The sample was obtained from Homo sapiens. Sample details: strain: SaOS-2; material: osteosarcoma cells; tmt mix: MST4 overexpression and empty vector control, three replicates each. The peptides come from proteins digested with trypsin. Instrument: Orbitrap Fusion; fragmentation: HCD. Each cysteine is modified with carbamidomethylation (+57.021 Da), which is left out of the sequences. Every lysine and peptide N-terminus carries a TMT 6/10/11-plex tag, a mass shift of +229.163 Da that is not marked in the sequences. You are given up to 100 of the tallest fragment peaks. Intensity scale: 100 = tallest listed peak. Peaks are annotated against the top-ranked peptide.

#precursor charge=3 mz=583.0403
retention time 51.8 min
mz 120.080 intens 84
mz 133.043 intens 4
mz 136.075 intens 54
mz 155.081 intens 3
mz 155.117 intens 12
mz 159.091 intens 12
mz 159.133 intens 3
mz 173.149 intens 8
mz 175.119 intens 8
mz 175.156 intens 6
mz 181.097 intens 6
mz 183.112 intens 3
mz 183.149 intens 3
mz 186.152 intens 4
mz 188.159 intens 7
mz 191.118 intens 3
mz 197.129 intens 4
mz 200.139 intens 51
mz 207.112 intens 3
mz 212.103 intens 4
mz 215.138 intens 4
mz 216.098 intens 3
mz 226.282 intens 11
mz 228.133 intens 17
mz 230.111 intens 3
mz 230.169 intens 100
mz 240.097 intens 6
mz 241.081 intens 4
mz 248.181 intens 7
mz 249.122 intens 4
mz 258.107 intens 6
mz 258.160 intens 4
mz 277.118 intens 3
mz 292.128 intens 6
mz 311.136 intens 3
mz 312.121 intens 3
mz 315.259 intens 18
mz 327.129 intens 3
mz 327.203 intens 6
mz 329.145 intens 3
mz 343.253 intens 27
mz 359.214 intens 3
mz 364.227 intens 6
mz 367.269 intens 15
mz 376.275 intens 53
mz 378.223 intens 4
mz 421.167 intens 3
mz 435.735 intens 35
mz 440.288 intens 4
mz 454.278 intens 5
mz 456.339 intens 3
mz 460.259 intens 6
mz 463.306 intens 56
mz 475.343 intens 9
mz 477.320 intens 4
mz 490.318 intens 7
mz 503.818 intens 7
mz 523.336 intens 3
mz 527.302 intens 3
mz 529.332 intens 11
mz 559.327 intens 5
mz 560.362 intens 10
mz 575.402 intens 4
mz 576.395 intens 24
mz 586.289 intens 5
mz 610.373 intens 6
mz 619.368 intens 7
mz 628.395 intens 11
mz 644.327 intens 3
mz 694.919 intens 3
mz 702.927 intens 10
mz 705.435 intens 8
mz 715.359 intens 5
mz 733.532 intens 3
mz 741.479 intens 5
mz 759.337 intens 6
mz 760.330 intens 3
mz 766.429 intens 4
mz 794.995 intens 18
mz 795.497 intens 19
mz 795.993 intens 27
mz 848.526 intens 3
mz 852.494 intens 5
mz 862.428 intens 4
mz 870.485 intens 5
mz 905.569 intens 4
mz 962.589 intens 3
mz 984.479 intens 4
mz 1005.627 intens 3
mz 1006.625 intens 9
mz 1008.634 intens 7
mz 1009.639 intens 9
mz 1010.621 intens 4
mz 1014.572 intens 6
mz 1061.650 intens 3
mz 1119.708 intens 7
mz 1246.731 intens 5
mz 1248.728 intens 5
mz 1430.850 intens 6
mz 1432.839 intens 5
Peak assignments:
  376.275 y1
  733.532 y2
  367.269 y2²⁺
  905.569 y4
  1006.625 y5
  503.818 y5²⁺
  1119.708 y6
  560.362 y6²⁺
  702.927 y8²⁺
  343.253 b1
  529.332 b2
  628.395 b3
  741.479 b4
  1014.572 b7
  315.259 a1
  159.091 immonium W
  230.169 tag ion
Proposed sequence: IWVLTGDKK - 99%
Modified residues: only the fixed ones
Elemental formula: C74[13C]12H142N15[15N]3O19
Theoretical neutral mass: 1746.1012 Da
Precursor mass error: -1.2 ppm
Cleavages seen: 7 of 8
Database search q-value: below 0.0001
Protein: Phospholipid-transporting ATPase IC (ATP8B1, O43520)
Position in protein: 728-736
Protein's organism: Homo sapiens
Residues whose order the peaks leave open: G6-D7